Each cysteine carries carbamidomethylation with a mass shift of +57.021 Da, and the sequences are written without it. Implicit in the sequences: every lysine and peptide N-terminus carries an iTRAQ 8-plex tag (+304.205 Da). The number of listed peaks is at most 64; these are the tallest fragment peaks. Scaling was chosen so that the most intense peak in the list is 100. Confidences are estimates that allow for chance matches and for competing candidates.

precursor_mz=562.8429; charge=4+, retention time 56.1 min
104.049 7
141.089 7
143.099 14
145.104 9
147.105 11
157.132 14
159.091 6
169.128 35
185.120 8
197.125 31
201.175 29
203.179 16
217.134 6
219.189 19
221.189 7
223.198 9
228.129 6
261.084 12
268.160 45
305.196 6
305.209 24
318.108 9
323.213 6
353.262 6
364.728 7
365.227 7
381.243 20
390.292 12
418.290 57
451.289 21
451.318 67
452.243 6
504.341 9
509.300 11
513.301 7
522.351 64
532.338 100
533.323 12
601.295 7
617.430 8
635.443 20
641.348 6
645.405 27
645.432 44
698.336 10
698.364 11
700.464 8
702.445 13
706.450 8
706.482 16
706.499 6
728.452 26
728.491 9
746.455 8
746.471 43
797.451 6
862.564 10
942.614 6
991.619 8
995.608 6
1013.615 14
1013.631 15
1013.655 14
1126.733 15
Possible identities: {"INLTPVALMEGVALAK": "confident"}
PTMs: only the fixed ones
Calculated monoisotopic mass: 2247.3486 Da
Error: -2.7 ppm
Share of listed intensity explained: 46%
Neutral mass: 2247.342 Da
Order not fixed by the main ion series: P5-A7, G11-V12
Labelled peaks: b2 (532.338); y1 (451.318); y2 (522.351); b1 (418.290); b3 (645.432); b4 (746.471); b4-H2O (728.452); y3 (635.443); y4 (706.482); b7 (1013.631); b8 (1126.733); y6 (862.564); a2 (504.341); y7 (991.619); a3 (617.430); b7-H2O (995.608)

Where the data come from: The sample derives from Arachis hypogaea. The sample: run type: fraction series; material: shell; extract: high-pH reversed-phase peptide fraction; itraq channels: mixed treatment conditions. Digestion enzyme: trypsin. The peptides were measured on TripleTOF 5600.